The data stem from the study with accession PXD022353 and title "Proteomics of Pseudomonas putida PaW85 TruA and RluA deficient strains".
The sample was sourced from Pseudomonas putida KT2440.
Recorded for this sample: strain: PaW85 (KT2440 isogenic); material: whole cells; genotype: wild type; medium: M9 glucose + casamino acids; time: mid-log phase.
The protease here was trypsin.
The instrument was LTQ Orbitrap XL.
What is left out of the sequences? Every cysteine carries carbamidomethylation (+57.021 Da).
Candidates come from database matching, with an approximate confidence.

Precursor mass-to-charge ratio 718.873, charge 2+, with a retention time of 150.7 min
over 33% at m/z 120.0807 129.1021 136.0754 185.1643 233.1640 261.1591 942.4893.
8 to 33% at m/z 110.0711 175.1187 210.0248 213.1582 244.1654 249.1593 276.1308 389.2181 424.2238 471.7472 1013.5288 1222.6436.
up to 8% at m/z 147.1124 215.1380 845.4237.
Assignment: LFYAPGLGQVDEK
Est. probability: 90%
PTMs: none; Molecular formula: C67H101N15O20; Calculated mass: 1435.7347 Da; Intensity explained: 70%; Backbone bonds with an ion: 5 of 12; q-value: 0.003; Protein match: Coenzyme PQQ synthesis protein B (pqqB, Q88QV5); Protein's organism: Pseudomonas putida; Precursor neutral mass: 1435.731 Da; Residues the ladder does not order: L1-F2, G6-E12
Matched peaks:
* 120.0807 = imm. F
* 129.1021 = y1-H2O
* 136.0754 = imm. Y
* 147.1124 = y1
* 233.1640 = a2
* 261.1591 = b2
* 424.2238 = b3
* 471.7472 = y9++
* 845.4237 = y8
* 942.4893 = y9
* 1013.5288 = y10